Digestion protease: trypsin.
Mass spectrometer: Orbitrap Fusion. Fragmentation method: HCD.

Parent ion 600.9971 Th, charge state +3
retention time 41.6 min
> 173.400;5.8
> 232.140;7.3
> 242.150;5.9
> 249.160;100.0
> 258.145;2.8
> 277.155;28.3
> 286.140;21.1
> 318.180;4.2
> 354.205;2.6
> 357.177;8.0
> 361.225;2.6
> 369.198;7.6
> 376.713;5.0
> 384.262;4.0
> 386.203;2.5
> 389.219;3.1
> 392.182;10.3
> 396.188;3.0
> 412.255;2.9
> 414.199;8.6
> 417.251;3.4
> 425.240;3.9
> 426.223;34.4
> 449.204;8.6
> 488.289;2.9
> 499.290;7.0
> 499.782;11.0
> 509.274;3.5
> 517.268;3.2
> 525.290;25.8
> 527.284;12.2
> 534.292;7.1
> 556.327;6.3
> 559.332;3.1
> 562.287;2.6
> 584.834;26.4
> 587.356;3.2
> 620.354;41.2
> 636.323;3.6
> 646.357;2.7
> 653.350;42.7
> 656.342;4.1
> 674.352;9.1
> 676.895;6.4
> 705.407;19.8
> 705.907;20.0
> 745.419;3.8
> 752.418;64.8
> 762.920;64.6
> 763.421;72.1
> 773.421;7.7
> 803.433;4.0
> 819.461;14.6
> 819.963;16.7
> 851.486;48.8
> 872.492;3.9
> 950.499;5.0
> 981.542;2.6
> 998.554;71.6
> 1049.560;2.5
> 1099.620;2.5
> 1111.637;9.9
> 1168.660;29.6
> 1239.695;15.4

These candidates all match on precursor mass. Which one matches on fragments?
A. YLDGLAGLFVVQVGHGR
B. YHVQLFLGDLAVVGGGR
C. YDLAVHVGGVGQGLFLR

Answer: A
Match counts for b and y ions: 27 for A, 2 for B and 6 for C.

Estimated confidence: high
Marked peaks: [(232.140, "y2"), (242.150, "int GLA"), (249.160, "a2"), (277.155, "b2"), (286.140, "int LDG"), (318.180, "int GLF"), (357.177, "int DGLA"), (369.198, "y3"), (376.713, "y7^2"), (389.219, "int AGLF"), (392.182, "b3"), (417.251, "int GLFV"), (426.223, "y4"), (449.204, "b4"), (499.782, "y9^2"), (525.290, "y5"), (534.292, "a5"), (556.327, "y10^2"), (562.287, "b5"), (584.834, "y11^2"), (620.354, "y12^2"), (636.323, "y6-NH3"), (653.350, "y6"), (676.895, "y13^2"), (705.407, "y14^2"), (705.907, "y14^2 iso1"), (752.418, "y7"), (762.920, "y15^2"), (763.421, "y15^2 iso1"), (803.433, "b8"), (819.461, "y16^2"), (819.963, "y16^2 iso1"), (851.486, "y8"), (950.499, "b9"), (998.554, "y9"), (1049.560, "b10"), (1111.637, "y10"), (1168.660, "y11"), (1239.695, "y12")]